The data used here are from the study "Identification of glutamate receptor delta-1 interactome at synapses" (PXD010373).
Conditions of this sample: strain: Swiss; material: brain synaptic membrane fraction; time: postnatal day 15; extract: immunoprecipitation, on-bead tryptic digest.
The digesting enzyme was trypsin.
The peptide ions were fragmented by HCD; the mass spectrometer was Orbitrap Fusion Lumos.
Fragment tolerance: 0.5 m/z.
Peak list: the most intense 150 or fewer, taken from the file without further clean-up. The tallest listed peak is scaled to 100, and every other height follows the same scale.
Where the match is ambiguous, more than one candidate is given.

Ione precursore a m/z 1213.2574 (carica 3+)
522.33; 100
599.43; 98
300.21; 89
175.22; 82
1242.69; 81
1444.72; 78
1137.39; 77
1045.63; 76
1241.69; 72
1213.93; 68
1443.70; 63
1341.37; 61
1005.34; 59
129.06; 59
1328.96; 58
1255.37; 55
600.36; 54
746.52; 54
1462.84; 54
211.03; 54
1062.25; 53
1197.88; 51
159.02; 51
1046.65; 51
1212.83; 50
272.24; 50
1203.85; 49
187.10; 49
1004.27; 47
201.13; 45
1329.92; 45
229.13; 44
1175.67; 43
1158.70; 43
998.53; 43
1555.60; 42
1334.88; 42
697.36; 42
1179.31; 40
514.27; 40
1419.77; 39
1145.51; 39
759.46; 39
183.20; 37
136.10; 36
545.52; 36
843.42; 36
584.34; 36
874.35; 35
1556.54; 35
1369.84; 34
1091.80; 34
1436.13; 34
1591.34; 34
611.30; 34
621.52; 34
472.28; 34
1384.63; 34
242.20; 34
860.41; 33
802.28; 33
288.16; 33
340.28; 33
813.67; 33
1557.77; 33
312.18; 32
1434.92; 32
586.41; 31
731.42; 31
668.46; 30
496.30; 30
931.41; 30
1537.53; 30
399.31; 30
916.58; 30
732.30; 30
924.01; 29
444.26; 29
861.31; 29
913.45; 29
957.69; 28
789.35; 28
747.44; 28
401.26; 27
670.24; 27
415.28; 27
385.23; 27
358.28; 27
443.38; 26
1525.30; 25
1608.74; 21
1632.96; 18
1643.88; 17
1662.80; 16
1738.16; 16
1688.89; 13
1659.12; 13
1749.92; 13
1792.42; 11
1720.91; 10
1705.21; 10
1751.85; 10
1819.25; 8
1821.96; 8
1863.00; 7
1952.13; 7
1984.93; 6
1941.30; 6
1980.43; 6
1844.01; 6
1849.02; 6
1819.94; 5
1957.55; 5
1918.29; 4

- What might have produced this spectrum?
  ADSSEELGAAAETLETQSGSFLDSPVGNQFPTLIR (near certain)

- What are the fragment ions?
  175.22 y(1), 288.16 y(2), 401.26 y(3), 599.43 y(5), 746.52 y(6), 1045.63 y(9), 1241.69 y(11), 621.52 y(11)^2, 1443.70 y(13), 1203.85 y(22)^2, 187.10 b(2), 789.35 b(8), 860.41 b(9), 931.41 b(10), 913.45 b(10)-18, 1819.94 a(19), 747.44 y(6) isotope, 1046.65 y(9) isotope

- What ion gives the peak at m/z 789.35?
  m/z 789.35, ion b(8), the first 8 residues (ADSSEELG), charge 1+.

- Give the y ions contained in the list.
  y1, y2, y3, y5, y6, y9, y11, y13 and y22.

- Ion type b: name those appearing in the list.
  b2, b8, b9 and b10.